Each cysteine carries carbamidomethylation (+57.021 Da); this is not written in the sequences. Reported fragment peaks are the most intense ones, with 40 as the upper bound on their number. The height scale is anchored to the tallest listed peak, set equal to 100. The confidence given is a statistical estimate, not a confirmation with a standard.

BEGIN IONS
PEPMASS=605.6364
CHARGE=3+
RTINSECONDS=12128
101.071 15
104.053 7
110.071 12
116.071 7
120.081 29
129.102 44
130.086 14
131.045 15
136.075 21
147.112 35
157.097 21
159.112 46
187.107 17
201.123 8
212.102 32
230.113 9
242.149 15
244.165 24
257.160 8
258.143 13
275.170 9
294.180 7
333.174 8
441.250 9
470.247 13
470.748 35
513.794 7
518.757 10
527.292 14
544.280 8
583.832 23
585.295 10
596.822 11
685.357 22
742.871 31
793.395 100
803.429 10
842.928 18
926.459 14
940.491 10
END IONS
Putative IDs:
#1 [Carbamyl]-SVTDSIRDEYAFLQK: almost certain, 99%
Chemical formula: C79H123N21O28
Calculated mass: 1813.8846 Da
Precursor error: +1.5 ppm
Bond coverage: 7 of 14
Precursor neutral mass: 1813.887 Da
Stretches of unproven order: S5-I6, R7-L13
Fragment annotation: y1 at 147.112, y2 at 275.170, y9^2 at 585.295, y11^2 at 685.357, y12^2 at 742.871, y13^2 at 793.395, y14^2 at 842.928, b1 at 131.045, b2 at 230.113, y1-18 at 129.102, y1-17 at 130.086, y2-18 at 257.160, y2-17 at 258.143, b2-18 at 212.102, VT internal at 201.123, LQ internal at 242.149, imm(Q) at 101.071, imm(F) at 120.081, imm(Y) at 136.075

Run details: Species sampled: Homo sapiens. Recorded for this sample: material: cell line; strain: 59M. Proteins were cut into peptides with trypsin. Fragmentation used: HCD.